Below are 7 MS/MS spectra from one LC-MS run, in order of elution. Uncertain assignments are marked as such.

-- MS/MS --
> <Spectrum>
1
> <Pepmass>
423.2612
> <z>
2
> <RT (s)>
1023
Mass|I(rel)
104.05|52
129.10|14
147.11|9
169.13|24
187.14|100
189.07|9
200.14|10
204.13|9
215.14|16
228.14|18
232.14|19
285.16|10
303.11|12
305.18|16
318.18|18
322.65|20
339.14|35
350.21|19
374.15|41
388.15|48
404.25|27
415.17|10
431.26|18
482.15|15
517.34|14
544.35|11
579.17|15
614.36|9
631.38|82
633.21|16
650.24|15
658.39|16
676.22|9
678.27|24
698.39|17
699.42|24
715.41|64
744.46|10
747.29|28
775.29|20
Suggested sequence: TLNIVGTK [very high]
Matched intensity: 32%
Fragment ions: a2 at 187.14 | y6 at 631.38 | y4 at 404.25 | y3 at 305.18 | b2 at 215.14 | y5 at 517.34 | y1-H2O at 129.10 | y7 at 744.46 | y6-NH3 at 614.36 | y1 at 147.11

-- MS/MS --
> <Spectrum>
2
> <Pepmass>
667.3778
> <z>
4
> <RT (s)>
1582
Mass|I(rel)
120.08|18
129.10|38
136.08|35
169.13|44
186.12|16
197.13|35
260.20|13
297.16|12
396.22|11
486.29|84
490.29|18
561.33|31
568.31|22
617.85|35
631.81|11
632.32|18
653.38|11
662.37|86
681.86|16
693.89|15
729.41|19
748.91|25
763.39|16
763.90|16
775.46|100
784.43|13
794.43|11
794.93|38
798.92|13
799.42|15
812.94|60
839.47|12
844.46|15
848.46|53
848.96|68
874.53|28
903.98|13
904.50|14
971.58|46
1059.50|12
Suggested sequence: VGKPEEKAPAQVVYAGAPVITATEIK [very high]
Matched intensity: 77%
Fragment ions: y7 at 775.46 | y6 at 662.37 | y9++ at 486.29 | b17++ M+1 at 848.96 | b16++ at 812.94 | b17++ at 848.46 | y9 at 971.58 | PV-CO internal at 169.13 | a2 at 129.10 | b12++ at 617.85 | PV internal at 197.13 | Y immonium at 136.08 | y5 at 561.33 | y8 at 874.53 | b14++ at 748.91 | b11++ at 568.31 | y4 at 490.29 | GK internal at 186.12 | b15++ at 784.43 | y2 at 260.20 | PAQ internal at 297.16 | b8 at 839.47 | PAQV internal at 396.22

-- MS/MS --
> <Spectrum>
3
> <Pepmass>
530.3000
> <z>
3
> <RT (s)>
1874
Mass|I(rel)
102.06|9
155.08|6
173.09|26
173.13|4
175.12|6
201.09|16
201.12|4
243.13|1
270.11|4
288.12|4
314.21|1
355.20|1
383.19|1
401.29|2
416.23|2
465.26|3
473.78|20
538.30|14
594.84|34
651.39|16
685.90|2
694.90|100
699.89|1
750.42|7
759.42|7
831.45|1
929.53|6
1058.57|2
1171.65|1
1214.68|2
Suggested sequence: AESLLEPYREILR [very high]
Matched intensity: 95%
Fragment ions: y11++ at 694.90 | y9++ at 594.84 | a2 at 173.09 | y7++ at 473.78 | b2 at 201.09 | y10++ at 651.39 | y8++ at 538.30 | E immonium at 102.06 | y12++ at 759.42 | y12-H2O++ at 750.42 | y1 at 175.12 | y7-NH3 at 929.53 | b3 at 288.12 | SL-CO internal at 173.13 | SL internal at 201.12 | b3-H2O at 270.11 | y7-NH3++ at 465.26 | y11-H2O++ at 685.90 | y8-NH3 at 1058.57 | y3 at 401.29 | b4-H2O at 383.19 | SLL internal at 314.21 | LE internal at 243.13 | y9-NH3 at 1171.65

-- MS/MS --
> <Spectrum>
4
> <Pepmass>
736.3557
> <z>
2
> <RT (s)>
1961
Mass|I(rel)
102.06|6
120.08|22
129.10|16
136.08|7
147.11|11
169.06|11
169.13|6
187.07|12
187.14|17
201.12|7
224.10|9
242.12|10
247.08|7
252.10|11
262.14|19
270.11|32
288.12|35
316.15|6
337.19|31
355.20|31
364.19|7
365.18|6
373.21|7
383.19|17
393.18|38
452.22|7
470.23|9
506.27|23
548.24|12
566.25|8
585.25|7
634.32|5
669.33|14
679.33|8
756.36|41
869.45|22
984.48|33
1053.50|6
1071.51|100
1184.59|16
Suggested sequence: EGTISDISYIMDK [very high]
Matched intensity: 73%
Fragment ions: y9 at 1071.51 | y6 at 756.36 | y3 at 393.18 | b3 at 288.12 | y8 at 984.48 | b3-H2O at 270.11 | y4 at 506.27 | y7 at 869.45 | y2 at 262.14 | b4-H2O at 383.19 | y10 at 1184.59 | y1-H2O at 129.10 | y5 at 669.33 | b2 at 187.07 | y1 at 147.11 | b2-H2O at 169.06 | b5-H2O at 470.23 | ISY internal at 364.19 | MD internal at 247.08 | IS internal at 201.12 | b6-H2O at 585.25 | Y immonium at 136.08 | a1 at 102.06 | ISD internal at 316.15 | y9-H2O at 1053.50 | y11-H2O++ at 634.32

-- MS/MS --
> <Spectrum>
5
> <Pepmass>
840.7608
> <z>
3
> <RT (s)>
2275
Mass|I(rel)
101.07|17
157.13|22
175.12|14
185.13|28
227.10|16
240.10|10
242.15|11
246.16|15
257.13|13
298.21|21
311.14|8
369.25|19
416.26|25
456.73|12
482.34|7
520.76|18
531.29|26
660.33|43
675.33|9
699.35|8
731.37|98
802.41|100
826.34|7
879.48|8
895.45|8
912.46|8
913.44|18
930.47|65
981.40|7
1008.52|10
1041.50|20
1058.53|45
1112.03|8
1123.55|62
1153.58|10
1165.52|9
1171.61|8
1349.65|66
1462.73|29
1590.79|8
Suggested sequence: ALLALMEHEDPEIQQAAEDAVAR [very high]
Matched intensity: 94%
Fragment ions: y8 at 802.41 | y7 at 731.37 | b12 at 1349.65 | y9 at 930.47 | b10 at 1123.55 | y10 at 1058.53 | y6 at 660.33 | b13 at 1462.73 | b2 at 185.13 | y5 at 531.29 | y4 at 416.26 | a2 at 157.13 | b3 at 298.21 | y10-NH3 at 1041.50 | b4 at 369.25 | y10-H2O++ at 520.76 | y9-NH3 at 913.44 | Q immonium at 101.07 | PE internal at 227.10 | y2 at 246.16 | y1 at 175.12 | QQ internal at 257.13 | y9-H2O++ at 456.73 | IQ internal at 242.15 | b9 at 1008.52 | b12++ at 675.33 | b14 at 1590.79 | b8 at 879.48 | y11 at 1171.61 | y20++ at 1112.03 | y9-H2O at 912.46 | b16++ at 895.45 | y13++ at 699.35 | b5 at 482.34

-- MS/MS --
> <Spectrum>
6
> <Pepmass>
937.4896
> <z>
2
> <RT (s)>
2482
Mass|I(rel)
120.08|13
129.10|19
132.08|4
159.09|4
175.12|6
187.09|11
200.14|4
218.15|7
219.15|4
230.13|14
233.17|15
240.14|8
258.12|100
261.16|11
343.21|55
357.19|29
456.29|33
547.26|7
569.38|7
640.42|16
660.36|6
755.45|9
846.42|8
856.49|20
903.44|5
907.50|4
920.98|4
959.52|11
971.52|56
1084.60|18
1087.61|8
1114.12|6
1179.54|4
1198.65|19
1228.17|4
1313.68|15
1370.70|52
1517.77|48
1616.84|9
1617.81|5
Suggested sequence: AWVFGDNIDTDAILPAR [high]
Matched intensity: 78%
Fragment ions: b2 at 258.12 | y9 at 971.52 | y3 at 343.21 | y13 at 1370.70 | y14 at 1517.77 | y4 at 456.29 | b3 at 357.19 | y8 at 856.49 | y11 at 1198.65 | y10 at 1084.60 | y6 at 640.42 | y12 at 1313.68 | a2 at 230.13 | F immonium at 120.08 | y7 at 755.45 | y15 at 1616.84 | y5 at 569.38 | y1 at 175.12 | b8 at 903.44 | W immonium at 159.09
Probably mixed in: FLMDESKDVNINIGEKVSVLNAEIKLADIEAEAK, charge 4, m/z 937.25; its peaks: y2 at 218.15 | b2 at 261.16 | y6 at 660.36 | y8 at 846.42 | y9 at 959.52 | y10 at 1087.61 | b10 at 1179.54

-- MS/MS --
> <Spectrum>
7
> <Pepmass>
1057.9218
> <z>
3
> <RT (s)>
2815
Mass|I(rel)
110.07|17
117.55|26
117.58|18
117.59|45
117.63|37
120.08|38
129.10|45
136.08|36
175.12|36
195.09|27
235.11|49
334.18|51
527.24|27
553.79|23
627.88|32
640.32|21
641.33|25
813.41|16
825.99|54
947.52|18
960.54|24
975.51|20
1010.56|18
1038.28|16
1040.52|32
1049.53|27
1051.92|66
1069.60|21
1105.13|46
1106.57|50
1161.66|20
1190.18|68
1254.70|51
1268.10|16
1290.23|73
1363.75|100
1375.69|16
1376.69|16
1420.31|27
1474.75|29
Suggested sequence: EAELQEIVQLVGPDALPDRERVILEIAR [low]
Fragment ions: precursor-H2O+++ at 1051.92 | y14++ at 825.99 | y1 at 175.12 | b9 at 1040.52 | y10++ at 627.88 | y17++ at 960.54 | b7 at 813.41

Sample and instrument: The study covers Nitratidesulfovibrio vulgaris str. Hildenborough and Methanococcus maripaludis S2. Stationary-phase cells pelleted, washed, sonicated in Tris; 100 µg protein reduced, alkylated and trypsin-digested by protein aggregation capture; peptides analysed by EASY nanoLC1000 with Orbitrap Exploris 480 MS/MS, label-free. Sample conditions: material: whole cells; medium: CCMA medium, anaerobic, 37 °C; time: stationary phase. The proteins had been digested by trypsin. Fragmentation was carried out by HCD, with Orbitrap Exploris 480 as the instrument.